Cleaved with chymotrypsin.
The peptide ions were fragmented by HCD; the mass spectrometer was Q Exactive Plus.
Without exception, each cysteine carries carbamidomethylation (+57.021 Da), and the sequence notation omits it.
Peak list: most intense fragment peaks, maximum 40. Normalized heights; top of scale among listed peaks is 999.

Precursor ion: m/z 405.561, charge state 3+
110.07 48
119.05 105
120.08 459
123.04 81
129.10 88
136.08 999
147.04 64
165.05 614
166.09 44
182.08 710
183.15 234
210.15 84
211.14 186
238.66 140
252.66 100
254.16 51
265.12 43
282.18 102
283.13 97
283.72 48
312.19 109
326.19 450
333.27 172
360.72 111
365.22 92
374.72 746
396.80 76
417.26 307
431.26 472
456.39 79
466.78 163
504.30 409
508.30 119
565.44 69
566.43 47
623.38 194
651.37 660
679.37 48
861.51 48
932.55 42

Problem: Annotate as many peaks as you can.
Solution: 182.08: y_1 +Y | 283.13: y_2 +T | 254.16: b_2 +PR | 504.30: b_4 +IH | 252.66: b_4(2+) | 651.37: b_5 +F | 326.19: b_5(2+) | 374.72: b_6(2+) +P | 861.51: b_7 +L | 431.26: b_7(2+) | 932.55: b_8 +A | 466.78: b_8(2+) | 265.12: y_2-H2O | 508.30: b_9-H2O(2+) | 623.38: a_5 | 183.15: PL-CO internal | 211.14: PL internal | 282.18: PLA internal | 110.07: immonium H | 120.08: immonium F | 136.08: immonium Y

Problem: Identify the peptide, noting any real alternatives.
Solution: {"PRIHFPLATY": "secure"}